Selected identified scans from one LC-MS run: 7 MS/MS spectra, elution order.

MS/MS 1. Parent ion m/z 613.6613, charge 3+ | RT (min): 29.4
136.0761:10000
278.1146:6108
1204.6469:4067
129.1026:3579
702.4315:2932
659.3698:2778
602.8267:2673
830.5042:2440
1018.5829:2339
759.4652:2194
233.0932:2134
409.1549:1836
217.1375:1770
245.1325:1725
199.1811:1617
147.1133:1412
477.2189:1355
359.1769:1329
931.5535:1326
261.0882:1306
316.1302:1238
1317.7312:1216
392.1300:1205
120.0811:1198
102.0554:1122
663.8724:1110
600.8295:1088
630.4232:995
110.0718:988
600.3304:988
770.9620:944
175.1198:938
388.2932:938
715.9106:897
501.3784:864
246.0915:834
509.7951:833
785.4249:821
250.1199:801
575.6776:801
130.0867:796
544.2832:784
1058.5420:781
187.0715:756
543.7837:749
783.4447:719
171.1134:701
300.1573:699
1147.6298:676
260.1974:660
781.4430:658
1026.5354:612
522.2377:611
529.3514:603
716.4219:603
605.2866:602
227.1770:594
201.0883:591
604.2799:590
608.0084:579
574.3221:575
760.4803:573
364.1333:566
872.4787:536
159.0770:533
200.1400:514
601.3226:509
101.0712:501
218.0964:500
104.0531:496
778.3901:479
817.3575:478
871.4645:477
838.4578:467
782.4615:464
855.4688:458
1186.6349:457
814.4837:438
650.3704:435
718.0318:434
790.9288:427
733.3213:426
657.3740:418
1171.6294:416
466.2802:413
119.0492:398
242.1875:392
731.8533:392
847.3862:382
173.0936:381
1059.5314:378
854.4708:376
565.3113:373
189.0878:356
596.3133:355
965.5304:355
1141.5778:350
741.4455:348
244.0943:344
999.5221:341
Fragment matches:
| m/z | ion |
|---|---|
| 147.1133 | y1 +K |
| 260.1974 | y2 +I |
| 388.2932 | y3 +K |
| 501.3784 | y4 +I |
| 630.4232 | y5 +E |
| 759.4652 | y6 +E |
| 830.5042 | y7 +A |
| 931.5535 | y8 +T |
| 466.2802 | y8++ |
| 1018.5829 | y9 +S |
| 509.7951 | y9++ |
| 1147.6298 | y10 +E |
| 574.3221 | y10++ |
| 1204.6469 | y11 +G |
| 602.8267 | y11++ |
| 1317.7312 | y12 +I |
| 659.3698 | y12++ |
| 715.9106 | y13++ +L |
| 781.4430 | y14++ +M |
| 838.4578 | y15++ +N |
| 278.1146 | b2 +YN |
| 409.1549 | b3 +M |
| 522.2377 | b4 +L |
| 129.1026 | y1-H2O |
| 130.0867 | y1-NH3 |
| 242.1875 | y2-H2O |
| 741.4455 | y6-H2O |
| 565.3113 | y10-H2O++ |
| 1186.6349 | y11-H2O |
| 650.3704 | y12-H2O++ |
| 261.0882 | b2-NH3 |
| 392.1300 | b3-NH3 |
| 250.1199 | a2 |
| 159.0770 | GE-CO internal |
| 171.1134 | IG internal |
| 173.0936 | TA internal |
| 187.0715 | GE internal |
| 189.0878 | ST internal |
| 199.1811 | LI-CO internal |
| 201.0883 | AE internal |
| 217.1375 | ML-CO internal |
| 218.0964 | NM-CO internal |
| 227.1770 | LI internal |
| 245.1325 | ML internal |
| 246.0915 | NM internal |
| 300.1573 | IGE internal |
| 359.1769 | NML internal |
| 102.0554 | imm E |
| 104.0531 | imm M |
| 136.0761 | imm Y |
First choice: YNMLIGESTAEEIKIK, probability 99%
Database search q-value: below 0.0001 | Source protein: Cell shape-determining protein MreB (mreB-1, Q72DZ0) | Stretches of unproven order: none

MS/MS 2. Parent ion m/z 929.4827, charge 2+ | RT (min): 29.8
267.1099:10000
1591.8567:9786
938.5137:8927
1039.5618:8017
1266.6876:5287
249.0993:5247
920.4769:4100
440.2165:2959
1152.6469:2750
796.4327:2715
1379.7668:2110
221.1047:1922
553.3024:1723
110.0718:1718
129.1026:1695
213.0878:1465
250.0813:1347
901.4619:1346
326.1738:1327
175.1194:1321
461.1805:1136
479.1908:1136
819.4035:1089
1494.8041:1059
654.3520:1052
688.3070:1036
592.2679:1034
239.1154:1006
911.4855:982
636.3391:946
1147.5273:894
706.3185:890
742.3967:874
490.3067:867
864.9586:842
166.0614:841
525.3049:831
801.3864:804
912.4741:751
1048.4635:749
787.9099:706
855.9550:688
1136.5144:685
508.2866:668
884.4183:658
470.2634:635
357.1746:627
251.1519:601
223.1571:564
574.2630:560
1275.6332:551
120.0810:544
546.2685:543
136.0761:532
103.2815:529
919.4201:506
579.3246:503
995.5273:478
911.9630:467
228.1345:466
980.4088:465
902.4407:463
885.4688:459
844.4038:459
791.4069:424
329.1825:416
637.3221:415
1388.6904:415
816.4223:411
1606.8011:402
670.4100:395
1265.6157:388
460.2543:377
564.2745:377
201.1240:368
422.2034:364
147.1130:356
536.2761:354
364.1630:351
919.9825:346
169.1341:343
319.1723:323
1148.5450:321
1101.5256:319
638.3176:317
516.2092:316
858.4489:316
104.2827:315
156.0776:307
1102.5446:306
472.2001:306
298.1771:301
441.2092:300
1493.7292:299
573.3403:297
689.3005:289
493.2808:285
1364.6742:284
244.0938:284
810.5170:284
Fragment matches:
| m/z | ion |
|---|---|
| 175.1194 | y1 +R |
| 508.2866 | y4 +GIY |
| 579.3246 | y5 +A |
| 742.3967 | y6 +Y |
| 938.5137 | y8 +PV |
| 1039.5618 | y9 +T |
| 1152.6469 | y10 +I |
| 1266.6876 | y11 +N |
| 1379.7668 | y12 +I |
| 1494.8041 | y13 +D |
| 1591.8567 | y14 +P |
| 796.4327 | y14++ |
| 864.9586 | y15++ +H |
| 267.1099 | b2 +EH |
| 364.1630 | b3 +P |
| 479.1908 | b4 +D |
| 706.3185 | b6 +IN |
| 819.4035 | b7 +I |
| 787.9099 | y14-NH3++ |
| 855.9550 | y15-H2O++ |
| 249.0993 | b2-H2O |
| 461.1805 | b4-H2O |
| 574.2630 | b5-H2O |
| 688.3070 | b6-H2O |
| 801.3864 | b7-H2O |
| 902.4407 | b8-H2O |
| 239.1154 | a2 |
| 791.4069 | a7 |
| 920.4769 | precursor-H2O++ |
| 213.0878 | PD internal |
| 228.1345 | IN internal |
| 298.1771 | TPV internal |
| 326.1738 | PDI internal |
| 329.1825 | NIT internal |
| 440.2165 | PDIN internal |
| 553.3024 | PDINI internal |
| 654.3520 | PDINIT internal |
| 110.0718 | imm H |
| 136.0761 | imm Y |
First choice: EHPDINITPVYAGIYR, probability 99%
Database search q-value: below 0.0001 | Source protein: ABC transporter, periplasmic substrate-binding protein (DVU_3162, Q725I7) | Stretches of unproven order: P9-V10, G13-Y15

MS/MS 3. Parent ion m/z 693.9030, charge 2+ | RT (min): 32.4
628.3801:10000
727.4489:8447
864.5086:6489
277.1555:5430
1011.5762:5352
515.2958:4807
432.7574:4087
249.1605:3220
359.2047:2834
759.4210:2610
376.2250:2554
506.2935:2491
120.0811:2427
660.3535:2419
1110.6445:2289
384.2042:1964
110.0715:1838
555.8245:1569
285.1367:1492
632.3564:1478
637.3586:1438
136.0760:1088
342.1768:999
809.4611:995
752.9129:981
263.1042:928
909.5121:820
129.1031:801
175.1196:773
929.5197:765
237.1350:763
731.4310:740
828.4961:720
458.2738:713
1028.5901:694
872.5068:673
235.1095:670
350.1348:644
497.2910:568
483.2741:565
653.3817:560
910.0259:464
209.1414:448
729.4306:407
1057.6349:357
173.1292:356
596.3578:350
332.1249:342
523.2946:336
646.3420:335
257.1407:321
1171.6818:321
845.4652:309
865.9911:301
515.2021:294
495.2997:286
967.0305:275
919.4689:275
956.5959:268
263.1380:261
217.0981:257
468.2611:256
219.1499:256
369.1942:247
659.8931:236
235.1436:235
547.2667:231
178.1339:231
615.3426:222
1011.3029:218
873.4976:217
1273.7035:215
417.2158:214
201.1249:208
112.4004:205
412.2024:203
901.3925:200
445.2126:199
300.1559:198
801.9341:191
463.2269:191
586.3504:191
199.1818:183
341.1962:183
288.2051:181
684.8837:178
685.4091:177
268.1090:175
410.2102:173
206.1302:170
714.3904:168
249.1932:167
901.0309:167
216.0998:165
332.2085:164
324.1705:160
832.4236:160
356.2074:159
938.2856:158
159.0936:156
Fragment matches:
| m/z | ion |
|---|---|
| 175.1196 | y1 +R |
| 359.2047 | y3 +PS |
| 458.2738 | y4 +V |
| 515.2958 | y5 +G |
| 628.3801 | y6 +L |
| 727.4489 | y7 +V |
| 864.5086 | y8 +H |
| 432.7574 | y8++ |
| 1011.5762 | y9 +F |
| 506.2935 | y9++ |
| 1110.6445 | y10 +V |
| 555.8245 | y10++ |
| 1273.7035 | y11 +Y |
| 637.3586 | y11++ |
| 277.1555 | b2 +LY |
| 376.2250 | b3 +V |
| 523.2946 | b4 +F |
| 660.3535 | b5 +H |
| 759.4210 | b6 +V |
| 872.5068 | b7 +L |
| 929.5197 | b8 +G |
| 1028.5901 | b9 +V |
| 341.1962 | y3-H2O |
| 342.1768 | y3-NH3 |
| 249.1605 | a2 |
| 495.2997 | a4 |
| 632.3564 | a5 |
| 731.4310 | a6 |
| 209.1414 | HV-CO internal |
| 235.1436 | YV-CO internal |
| 237.1350 | HV internal |
| 257.1407 | FH-CO internal |
| 263.1380 | YV internal |
| 285.1367 | FH internal |
| 384.2042 | VFH internal |
| 410.2102 | YVF internal |
| 483.2741 | VFHV internal |
| 497.2910 | FHVL internal |
| 547.2667 | YVFH internal |
| 110.0715 | imm H |
| 120.0811 | imm F |
| 136.0760 | imm Y |
First choice: LYVFHVLGVPSR, probability 99%
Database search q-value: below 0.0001 | Source protein: Universal stress protein family (DVU_0261, Q72FF3) | Stretches of unproven order: P10-S11
Likely interfering peptide: FDSLIDAFNTKVTPLRDK [z=3] - b2 263.1042, b3 350.1348, y6 729.4306, y7 828.4961, y8 956.5959, y9 1057.6349, y10 1171.6818

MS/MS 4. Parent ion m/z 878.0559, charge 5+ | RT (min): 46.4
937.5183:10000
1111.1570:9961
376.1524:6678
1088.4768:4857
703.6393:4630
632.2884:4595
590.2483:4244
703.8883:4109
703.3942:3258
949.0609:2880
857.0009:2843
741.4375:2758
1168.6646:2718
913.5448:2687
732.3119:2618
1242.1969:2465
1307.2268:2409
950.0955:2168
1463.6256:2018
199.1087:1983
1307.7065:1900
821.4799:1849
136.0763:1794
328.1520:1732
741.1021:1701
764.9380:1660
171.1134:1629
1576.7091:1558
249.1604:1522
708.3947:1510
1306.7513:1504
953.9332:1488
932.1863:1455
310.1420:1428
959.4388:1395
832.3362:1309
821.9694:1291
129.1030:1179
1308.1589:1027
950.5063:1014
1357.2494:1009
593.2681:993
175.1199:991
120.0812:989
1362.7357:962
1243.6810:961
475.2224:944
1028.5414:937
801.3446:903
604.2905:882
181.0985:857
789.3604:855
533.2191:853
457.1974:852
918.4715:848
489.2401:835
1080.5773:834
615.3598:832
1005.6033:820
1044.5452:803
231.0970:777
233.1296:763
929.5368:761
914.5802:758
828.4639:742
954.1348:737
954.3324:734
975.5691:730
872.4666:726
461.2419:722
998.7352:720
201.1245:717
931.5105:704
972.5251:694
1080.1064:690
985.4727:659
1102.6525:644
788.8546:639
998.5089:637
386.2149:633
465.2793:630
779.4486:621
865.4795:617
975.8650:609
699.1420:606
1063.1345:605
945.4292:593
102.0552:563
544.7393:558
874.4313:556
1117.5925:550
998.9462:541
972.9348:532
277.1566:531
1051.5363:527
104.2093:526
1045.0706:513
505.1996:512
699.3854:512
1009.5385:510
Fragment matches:
| m/z | ion |
|---|---|
| 175.1199 | y1 +R |
| 465.2793 | y7++ |
| 615.3598 | y10++ +GKD |
| 708.3947 | y11++ +W |
| 764.9380 | y12++ +I |
| 821.4799 | y13++ +I |
| 857.0009 | y14++ +A |
| 913.5448 | y15++ +L |
| 949.0609 | y16++ +A |
| 1005.6033 | y17++ +L |
| 1111.1570 | y19++ +PN |
| 741.1021 | y19+++ |
| 1168.6646 | y20++ +D |
| 779.4486 | y20+++ |
| 1242.1969 | y21++ +F |
| 828.4639 | y21+++ |
| 1357.2494 | y23++ +TE |
| 937.5183 | y24+++ +P |
| 533.2191 | b4 |
| 632.2884 | b5 +V |
| 959.4388 | b8 +PTE |
| 1088.4768 | b9 +E |
| 544.7393 | b9++ |
| 593.2681 | b10++ +P |
| 1463.6256 | b12 +YD |
| 732.3119 | b12++ |
| 1576.7091 | b13 +I |
| 788.8546 | b13++ |
| 699.3854 | y11-H2O++ |
| 604.2905 | a5 |
| 171.1134 | PT-CO internal |
| 181.0985 | PT-H2O internal |
| 199.1087 | PT internal |
| 231.0970 | TE internal |
| 310.1420 | PTE-H2O internal |
| 328.1520 | PTE internal |
| 376.1524 | PYD internal |
| 457.1974 | PTEE internal |
| 475.2224 | PTEF internal |
| 489.2401 | PYDI internal |
| 505.1996 | EPYD internal |
| 590.2483 | PTEFD internal |
| 102.0552 | imm E |
| 120.0812 | imm F |
| 136.0763 | imm Y |
| 741.4375 | y19+++ 13C |
| 789.3604 | b13++ 13C |
First choice: MYTHVPTEEPYDIPTEFDPNLALAIIWGKDLEEVKRR, probability 99%
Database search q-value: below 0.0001 | Source protein: biotin carboxylase (DVU_2226, Q729X1) | Stretches of unproven order: M1-H4, P6-E8, Y11-D12, T15-E16, P19-N20, G28-D30, L31-R36

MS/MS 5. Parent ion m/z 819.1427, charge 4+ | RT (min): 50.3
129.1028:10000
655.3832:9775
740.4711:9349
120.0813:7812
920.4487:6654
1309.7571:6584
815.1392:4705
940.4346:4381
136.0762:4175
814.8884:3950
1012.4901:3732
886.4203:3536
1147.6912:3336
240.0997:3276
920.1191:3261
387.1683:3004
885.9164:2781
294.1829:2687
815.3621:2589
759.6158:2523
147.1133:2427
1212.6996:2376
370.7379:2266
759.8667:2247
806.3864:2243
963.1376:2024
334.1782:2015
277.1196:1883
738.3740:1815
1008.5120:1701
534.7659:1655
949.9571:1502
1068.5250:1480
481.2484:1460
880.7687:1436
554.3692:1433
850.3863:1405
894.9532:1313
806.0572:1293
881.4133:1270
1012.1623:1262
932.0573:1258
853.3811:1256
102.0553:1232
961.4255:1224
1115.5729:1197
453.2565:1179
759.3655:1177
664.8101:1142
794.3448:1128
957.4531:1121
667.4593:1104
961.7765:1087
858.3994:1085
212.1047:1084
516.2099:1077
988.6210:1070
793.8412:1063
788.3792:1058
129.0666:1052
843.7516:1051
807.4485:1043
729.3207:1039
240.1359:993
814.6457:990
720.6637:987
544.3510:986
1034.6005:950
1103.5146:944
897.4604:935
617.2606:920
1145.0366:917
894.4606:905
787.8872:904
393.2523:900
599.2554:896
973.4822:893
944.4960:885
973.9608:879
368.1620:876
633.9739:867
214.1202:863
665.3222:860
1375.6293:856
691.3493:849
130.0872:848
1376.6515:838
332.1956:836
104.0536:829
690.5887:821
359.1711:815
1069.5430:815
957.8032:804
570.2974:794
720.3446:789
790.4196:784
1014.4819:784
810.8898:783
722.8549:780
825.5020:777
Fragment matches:
| m/z | ion |
|---|---|
| 147.1133 | y1 +K |
| 294.1829 | y2 +F |
| 393.2523 | y3 +V |
| 738.3740 | y6 +SEE |
| 940.4346 | y8 +SD |
| 1068.5250 | y9 +K |
| 534.7659 | y9++ |
| 664.8101 | y11++ +ME |
| 729.3207 | y12++ +E |
| 793.8412 | y13++ +E |
| 850.3863 | y14++ +I |
| 885.9164 | y15++ +A |
| 949.9571 | y16++ +K |
| 1014.4819 | y17++ +E |
| 720.3446 | y18+++ +M |
| 806.0572 | y20+++ +KE |
| 843.7516 | y21+++ +L |
| 886.4203 | y22+++ +Q |
| 920.1191 | y23+++ +T |
| 963.1376 | y24+++ +E |
| 1012.1623 | y25+++ +F |
| 759.3655 | y25++++ |
| 240.0997 | b2 +[Gln->pyro-Glu]-QQ |
| 387.1683 | b3 +F |
| 516.2099 | b4 +E |
| 617.2606 | b5 +T |
| 858.3994 | b7 +QL |
| 1375.6293 | b11 |
| 787.8872 | b13++ +KA |
| 973.4822 | b16++ +IEE |
| 1103.5146 | b18++ +ME |
| 1376.6515 | b23++ |
| 129.1028 | y1-H2O |
| 130.0872 | y1-NH3 |
| 599.2554 | b5-H2O |
| 212.1047 | a2 |
| 359.1711 | a3 |
| 814.6457 | precursor-H2O++++ |
| 814.8884 | precursor-NH3++++ |
| 102.0553 | imm E |
| 104.0536 | imm M |
| 120.0813 | imm F |
| 759.6158 | y25++++ 13C |
| 759.8667 | y25++++ 13C2 |
| 794.3448 | y13++ 13C |
| 806.3864 | y20+++ 13C |
| 815.1392 | precursor-NH3++++ 13C |
| 920.4487 | y23+++ 13C |
| 1012.4901 | y25+++ 13C |
First choice: [Gln->pyro-Glu]-QQFETQLKEMEKAIEEMEKSDSEEVFK, probability 99%
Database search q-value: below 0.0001 | Source protein: Prefoldin subunit beta (pfdB, Q6M0M5) | Stretches of unproven order: Q1-Q2, K8-E9, M17-E18, S20-D21, S22-E23
Likely interfering peptide: IGYFLNVVKLPPDFIPVLVGQK [z=3] - y3 332.1956, b3 334.1782, b4 481.2484, y5 544.3510, y7 740.4711, b7 807.4485, b10 1147.6912, y11 1212.6996, y12 1309.7571

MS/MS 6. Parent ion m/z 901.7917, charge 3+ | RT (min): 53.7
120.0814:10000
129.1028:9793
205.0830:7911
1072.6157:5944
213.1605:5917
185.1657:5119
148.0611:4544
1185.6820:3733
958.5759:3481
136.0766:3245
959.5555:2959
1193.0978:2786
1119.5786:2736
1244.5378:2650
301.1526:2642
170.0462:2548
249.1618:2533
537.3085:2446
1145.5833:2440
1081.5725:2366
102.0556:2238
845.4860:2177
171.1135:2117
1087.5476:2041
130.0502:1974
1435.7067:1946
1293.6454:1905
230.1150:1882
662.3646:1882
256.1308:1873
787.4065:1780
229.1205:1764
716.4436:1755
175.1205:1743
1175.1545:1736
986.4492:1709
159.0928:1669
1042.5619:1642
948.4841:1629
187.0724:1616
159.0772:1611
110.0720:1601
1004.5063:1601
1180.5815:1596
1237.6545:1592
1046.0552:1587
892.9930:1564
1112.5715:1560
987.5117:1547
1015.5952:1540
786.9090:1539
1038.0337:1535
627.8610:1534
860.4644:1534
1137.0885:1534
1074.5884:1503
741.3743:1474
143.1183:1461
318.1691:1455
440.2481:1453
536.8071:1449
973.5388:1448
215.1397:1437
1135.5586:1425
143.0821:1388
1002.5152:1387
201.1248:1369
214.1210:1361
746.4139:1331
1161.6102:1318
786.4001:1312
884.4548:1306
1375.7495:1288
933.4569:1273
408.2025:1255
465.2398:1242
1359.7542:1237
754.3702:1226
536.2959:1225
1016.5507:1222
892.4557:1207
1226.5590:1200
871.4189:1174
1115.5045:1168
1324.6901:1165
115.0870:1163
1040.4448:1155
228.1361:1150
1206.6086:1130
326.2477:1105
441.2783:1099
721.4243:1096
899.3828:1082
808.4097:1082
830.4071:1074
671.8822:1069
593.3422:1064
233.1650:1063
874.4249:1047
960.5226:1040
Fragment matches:
| m/z | ion |
|---|---|
| 148.0611 | y1 +E |
| 205.0830 | y2 +G |
| 318.1691 | y3 +L |
| 465.2398 | y4 +F |
| 871.4189 | y7 +MKM[Oxidation] |
| 986.4492 | y8 +D |
| 1115.5045 | y9 +E |
| 1244.5378 | y10 +E |
| 213.1605 | b2 +VL |
| 326.2477 | b3 +I |
| 441.2783 | b4 +D |
| 716.4436 | b6 +KF |
| 845.4860 | b7 +E |
| 958.5759 | b8 +L |
| 1015.5952 | b9 +G |
| 1072.6157 | b10 +G |
| 536.8071 | b10++ |
| 1185.6820 | b11 +I |
| 593.3422 | b11++ |
| 1359.7542 | b13 +SS |
| 1046.0552 | b19++ |
| 1119.5786 | b20++ +M[Oxidation] |
| 1193.0978 | b21++ +F |
| 130.0502 | y1-H2O |
| 187.0724 | y2-H2O |
| 1293.6454 | y23-NH3++ |
| 627.8610 | b12-H2O++ |
| 671.8822 | b13-NH3++ |
| 185.1657 | a2 |
| 228.1361 | LGG internal |
| 408.2025 | M[Oxidation]FL internal |
| 536.2959 | KM[Oxidation]FL internal |
| 102.0556 | imm E |
| 120.0814 | imm F |
| 537.3085 | b10++ 13C |
First choice: VLIDKFELGGISSVEEDMKM[Oxidation]FLGE with an M+1 precursor, probability 90%
Stretches of unproven order: V1-L2, K5-F6, M18-K19

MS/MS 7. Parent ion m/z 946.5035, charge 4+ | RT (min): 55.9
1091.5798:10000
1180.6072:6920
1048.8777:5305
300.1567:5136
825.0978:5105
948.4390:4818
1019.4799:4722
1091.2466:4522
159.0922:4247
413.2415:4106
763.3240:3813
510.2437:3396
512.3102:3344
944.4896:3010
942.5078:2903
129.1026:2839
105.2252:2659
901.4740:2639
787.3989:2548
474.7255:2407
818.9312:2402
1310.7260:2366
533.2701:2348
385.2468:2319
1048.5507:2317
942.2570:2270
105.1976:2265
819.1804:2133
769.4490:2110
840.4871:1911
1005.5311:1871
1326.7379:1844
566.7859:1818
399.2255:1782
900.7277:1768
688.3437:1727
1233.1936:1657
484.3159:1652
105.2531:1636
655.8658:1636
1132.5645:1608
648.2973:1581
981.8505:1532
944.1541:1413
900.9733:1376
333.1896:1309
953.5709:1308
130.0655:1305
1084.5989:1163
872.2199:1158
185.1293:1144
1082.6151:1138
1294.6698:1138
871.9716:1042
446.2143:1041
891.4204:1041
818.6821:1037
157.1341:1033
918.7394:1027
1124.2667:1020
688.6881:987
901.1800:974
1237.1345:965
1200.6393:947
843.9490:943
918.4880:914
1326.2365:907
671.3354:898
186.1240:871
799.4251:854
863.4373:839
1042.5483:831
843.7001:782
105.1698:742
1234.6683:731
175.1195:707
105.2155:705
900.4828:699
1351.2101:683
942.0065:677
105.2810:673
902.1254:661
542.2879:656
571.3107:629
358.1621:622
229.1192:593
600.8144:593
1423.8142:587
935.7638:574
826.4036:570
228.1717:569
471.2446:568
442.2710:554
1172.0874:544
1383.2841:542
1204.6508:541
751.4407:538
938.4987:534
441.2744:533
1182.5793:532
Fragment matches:
| m/z | ion |
|---|---|
| 175.1195 | y1 +R |
| 333.1896 | y3 +AS |
| 533.2701 | y5 +AE |
| 648.2973 | y6 +D |
| 763.3240 | y7 +D |
| 891.4204 | y8 +K |
| 446.2143 | y8++ |
| 948.4390 | y9 +G |
| 474.7255 | y9++ |
| 1019.4799 | y10 +A |
| 510.2437 | y10++ |
| 1132.5645 | y11 +L |
| 566.7859 | y11++ |
| 688.3437 | y13++ +GW |
| 787.3989 | y22+++ |
| 1237.1345 | y23++ +I |
| 825.0978 | y23+++ |
| 863.4373 | y24+++ +D |
| 185.1293 | b2 +LA |
| 300.1567 | b3 +D |
| 413.2415 | b4 +L |
| 512.3102 | b5 +V |
| 769.4490 | b7 +KE |
| 840.4871 | b8 +A |
| 953.5709 | b9 +L |
| 1082.6151 | b10 +E |
| 1310.7260 | b12 +LD |
| 655.8658 | b12++ |
| 1423.8142 | b13 +I |
| 1172.0874 | y22-NH3++ |
| 751.4407 | b7-H2O |
| 157.1341 | a2 |
| 385.2468 | a4 |
| 484.3159 | a5 |
| 186.1240 | GK internal |
| 228.1717 | VK internal |
| 229.1192 | DL internal |
| 358.1621 | ELD internal |
| 399.2255 | ADLV internal |
| 442.2710 | KEAL internal |
| 471.2446 | LELD internal |
| 159.0922 | imm W |
First choice: LADLVKEALELDIPAELRAAFEGWLAGKDDAEASR, probability 99%
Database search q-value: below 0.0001 | Source protein: Pyruvate:ferredoxin oxidoreductase (poR, Q726T1) | Stretches of unproven order: L1-A2, K6-E7, P14-E22, G23-W24, A31-E32, A33-S34

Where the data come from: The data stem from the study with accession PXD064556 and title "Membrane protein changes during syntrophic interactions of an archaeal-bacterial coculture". The study's record names Nitratidesulfovibrio vulgaris str. Hildenborough and Methanococcus maripaludis S2. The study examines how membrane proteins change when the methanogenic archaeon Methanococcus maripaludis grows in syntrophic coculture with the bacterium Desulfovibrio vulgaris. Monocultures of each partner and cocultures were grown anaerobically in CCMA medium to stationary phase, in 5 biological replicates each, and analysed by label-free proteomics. Sample conditions: material: whole cells; medium: CCMA medium, anaerobic, 37 °C; time: stationary phase. Digest: trypsin. Fragmentation was carried out by HCD, with Orbitrap Exploris 480 as the instrument.